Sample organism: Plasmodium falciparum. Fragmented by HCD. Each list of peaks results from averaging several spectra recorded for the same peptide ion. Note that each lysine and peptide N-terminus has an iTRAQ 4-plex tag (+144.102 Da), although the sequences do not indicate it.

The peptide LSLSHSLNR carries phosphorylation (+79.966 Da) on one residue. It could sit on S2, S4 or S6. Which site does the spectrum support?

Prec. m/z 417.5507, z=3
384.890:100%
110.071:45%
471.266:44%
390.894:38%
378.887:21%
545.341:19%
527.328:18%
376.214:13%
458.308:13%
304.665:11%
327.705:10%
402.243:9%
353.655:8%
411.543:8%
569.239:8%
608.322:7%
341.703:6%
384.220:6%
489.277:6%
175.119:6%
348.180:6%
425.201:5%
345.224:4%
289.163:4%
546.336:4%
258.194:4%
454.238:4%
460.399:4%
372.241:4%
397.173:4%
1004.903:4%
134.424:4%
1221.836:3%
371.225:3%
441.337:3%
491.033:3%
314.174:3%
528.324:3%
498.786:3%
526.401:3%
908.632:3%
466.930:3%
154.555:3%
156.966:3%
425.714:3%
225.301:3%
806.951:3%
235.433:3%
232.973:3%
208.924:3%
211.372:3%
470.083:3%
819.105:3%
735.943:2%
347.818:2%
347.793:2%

The answer is S6, corresponding to LSLSHS[Phospho]LNR. Judged by y5^2+ at 353.655, b4 at 545.341 and y4 at 569.239, the fit is to S6 and not to S4. Checked against y5^2+ at 353.655, b3 at 458.308 and b4 at 545.341: S6 fits, no fit for S2.

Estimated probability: 99%
Peak identities: 110.071 is immonium H, 175.119 is y1, 258.194 is b1, 289.163 is y2, 304.665 is y5-H3PO4^2+, 341.703 is b5^2+, 345.224 is b2, 348.180 is y6-H3PO4^2+, 353.655 is y5^2+, 376.214 is b6-H3PO4^2+, 384.890 is precursor-H3PO4^3+, 397.173 is y6^2+, 402.243 is y3, 411.543 is precursor-H2O^3+, 425.201 is b6^2+, 458.308 is b3, 471.266 is y4-H3PO4, 527.328 is b4-H2O, 528.324 is b4-H2O iso1, 545.341 is b4, 546.336 is b4 iso1, 569.239 is y4, 608.322 is y5-H3PO4